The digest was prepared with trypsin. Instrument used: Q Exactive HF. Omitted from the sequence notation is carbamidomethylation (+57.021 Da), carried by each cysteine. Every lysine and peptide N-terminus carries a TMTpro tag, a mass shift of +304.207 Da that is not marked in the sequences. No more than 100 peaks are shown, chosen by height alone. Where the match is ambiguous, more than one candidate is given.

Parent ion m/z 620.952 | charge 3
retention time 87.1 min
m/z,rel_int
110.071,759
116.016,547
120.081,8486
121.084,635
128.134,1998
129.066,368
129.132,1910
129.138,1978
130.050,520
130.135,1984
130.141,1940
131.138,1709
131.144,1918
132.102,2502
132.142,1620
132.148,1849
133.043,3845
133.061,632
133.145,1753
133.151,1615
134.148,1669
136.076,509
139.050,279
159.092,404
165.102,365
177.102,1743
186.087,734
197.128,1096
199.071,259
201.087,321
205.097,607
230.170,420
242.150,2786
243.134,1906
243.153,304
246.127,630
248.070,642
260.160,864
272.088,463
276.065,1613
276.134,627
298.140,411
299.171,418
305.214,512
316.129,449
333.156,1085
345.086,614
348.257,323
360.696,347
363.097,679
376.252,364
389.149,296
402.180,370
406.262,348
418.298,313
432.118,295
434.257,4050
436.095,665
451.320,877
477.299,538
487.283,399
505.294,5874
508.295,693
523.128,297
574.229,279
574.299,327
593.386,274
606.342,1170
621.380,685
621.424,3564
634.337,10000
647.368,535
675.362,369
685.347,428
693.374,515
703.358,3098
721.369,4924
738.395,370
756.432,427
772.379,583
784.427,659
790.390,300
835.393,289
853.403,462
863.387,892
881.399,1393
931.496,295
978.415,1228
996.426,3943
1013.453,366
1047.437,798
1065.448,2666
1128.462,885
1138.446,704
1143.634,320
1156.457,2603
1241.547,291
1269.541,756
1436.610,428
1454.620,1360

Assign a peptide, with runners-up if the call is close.
EAESCDCLQGFQL
How sure: 99%
Other contenders: none

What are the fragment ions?
y2 +QL (260.160), b1 +E (434.257), b2 +A (505.294), b3 +E (634.337), b4 +S (721.369), b5 +C (881.399), b6 +D (996.426), b7 +C (1156.457), b8 +L (1269.541), b10 +QG (1454.620), y2-H2O (242.150), y2-NH3 (243.134), b2-H2O (487.283), b4-H2O (703.358), b5-H2O (863.387), b6-H2O (978.415), b7-H2O (1138.446), b10-H2O (1436.610), a1 (406.262), a2 (477.299), a3 (606.342), a4 (693.374), a5 (853.403), a7 (1128.462), a8 (1241.547), GF-CO internal (177.102), QG internal (186.087), AE internal (201.087), GF internal (205.097), SC internal (248.070), CD internal (276.065), FQ internal (276.134), LQG internal (299.171), QGF internal (333.156), SCD-H2O internal (345.086), SCD internal (363.097), DCL internal (389.149), CLQ internal (402.180), CDC internal (436.095), SCDC internal (523.128), Imm-F (120.081), Imm-C(cam) (133.043), intact tag (305.214), tag reporter (128.134), tag reporter (129.132), tag reporter (129.138), tag reporter (130.135), tag reporter (130.141), tag reporter (131.138), tag reporter (131.144), tag reporter (132.142), tag reporter (132.148), tag reporter (133.145), tag reporter (133.151), tag reporter (134.148), Imm-F iso1 (121.084), y2-H2O iso1 (243.153)